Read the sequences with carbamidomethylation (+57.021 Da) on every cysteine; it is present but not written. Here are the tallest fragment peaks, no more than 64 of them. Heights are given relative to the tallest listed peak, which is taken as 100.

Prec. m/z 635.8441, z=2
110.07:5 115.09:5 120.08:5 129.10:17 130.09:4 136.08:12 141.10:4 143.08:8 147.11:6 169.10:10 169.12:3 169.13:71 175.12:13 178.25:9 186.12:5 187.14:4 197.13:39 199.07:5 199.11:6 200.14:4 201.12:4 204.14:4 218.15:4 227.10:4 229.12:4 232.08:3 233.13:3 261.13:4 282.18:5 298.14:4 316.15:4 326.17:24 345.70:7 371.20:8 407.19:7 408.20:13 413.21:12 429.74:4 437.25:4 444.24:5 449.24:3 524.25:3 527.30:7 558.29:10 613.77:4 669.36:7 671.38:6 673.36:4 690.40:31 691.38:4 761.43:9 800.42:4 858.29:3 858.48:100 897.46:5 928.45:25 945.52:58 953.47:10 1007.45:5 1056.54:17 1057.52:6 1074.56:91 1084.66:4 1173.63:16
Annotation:
175.12  y1
437.25  y3
690.40  y6
345.70  y6++
761.43  y7
858.48  y8
429.74  y8++
945.52  y9
1074.56  y10
1173.63  y11
197.13  b2
326.17  b3
413.21  b4
673.36  y6-NH3
1056.54  y10-H2O
1057.52  y10-NH3
169.13  a2
141.10  internal-PA-CO
169.10  internal-PA
201.12  internal-VE-CO
229.12  internal-VE
298.14  internal-VES-H2O
316.15  internal-VES
136.08  immonium Y
Interpretation: PVESPAPGVVYR, very high, 99%
Mods: none
Theoretical neutral mass: 1269.6717 Da
Precursor error: +1.5 ppm
Cleavages seen: 8 of 11
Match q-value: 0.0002
Neutral mass: 1269.674 Da
Residues whose order the peaks leave open: P7-V9, V10-Y11

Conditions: The sample was prepared from Moorella thermoacetica ATCC 39073. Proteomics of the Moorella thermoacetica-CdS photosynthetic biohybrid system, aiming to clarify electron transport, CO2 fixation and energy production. The proteins underwent trypsin digestion. Spectra were recorded on Orbitrap Fusion Lumos using HCD fragmentation.